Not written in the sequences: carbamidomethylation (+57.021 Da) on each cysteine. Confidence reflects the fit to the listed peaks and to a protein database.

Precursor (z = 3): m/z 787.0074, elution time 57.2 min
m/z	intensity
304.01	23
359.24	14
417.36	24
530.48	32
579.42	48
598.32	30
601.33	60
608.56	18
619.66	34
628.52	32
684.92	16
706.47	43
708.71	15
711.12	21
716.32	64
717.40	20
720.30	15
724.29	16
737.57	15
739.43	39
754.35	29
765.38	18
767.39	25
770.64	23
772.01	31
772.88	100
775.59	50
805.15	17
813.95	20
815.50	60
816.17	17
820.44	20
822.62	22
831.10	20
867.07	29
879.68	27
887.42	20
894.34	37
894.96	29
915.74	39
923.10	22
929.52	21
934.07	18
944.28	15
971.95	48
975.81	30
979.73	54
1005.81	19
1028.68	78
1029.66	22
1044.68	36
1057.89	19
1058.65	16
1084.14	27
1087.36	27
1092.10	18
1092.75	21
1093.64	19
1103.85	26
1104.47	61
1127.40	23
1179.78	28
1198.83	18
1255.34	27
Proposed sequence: S[+79.9663]NDRNSMEIQCEVDALLER
Assignment confidence: uncertain, 55%
Other contenders: SNDRNS[+79.9663]MEIQCEVDALLER (uncertain, 45%)
Source protein: Kinesin-like protein KIF23 (Kif23, E9Q5G3)
Location: 155-173
Protein's organism: Mus musculus
Measured neutral mass: 2358.000 Da
Matched peaks (best match):
y2 304.01
y3 417.36
y4 530.48
y5 601.33
y6 716.32
y7 815.50
y9 1104.47
b6 754.35
b9 1127.40
b10 1255.34
b10++ 628.52
b11++ 708.71
b12++ 772.88
b13++ 822.62
b14++ 879.68
b15++ 915.74
b16++ 971.95
b17++ 1028.68
b10-H3PO4++ 579.42
b14-H3PO4++ 831.10
b16-H3PO4++ 923.10
b17-H3PO4++ 979.73
b18-H2O++ 1084.14
y6 M+1 717.40

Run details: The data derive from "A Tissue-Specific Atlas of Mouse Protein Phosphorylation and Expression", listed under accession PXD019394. Sampled organism(s): Mus musculus. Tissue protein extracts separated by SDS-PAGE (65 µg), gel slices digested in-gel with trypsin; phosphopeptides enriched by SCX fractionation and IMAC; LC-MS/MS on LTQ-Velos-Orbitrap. Recorded for this sample: run type: fraction series; material: testis; extract: phosphopeptides, SCX-IMAC enrichment; fraction: 9. Proteolysis: trypsin. The experiment used CID for fragmentation. Expect fragment mass errors of up to 0.5 m/z.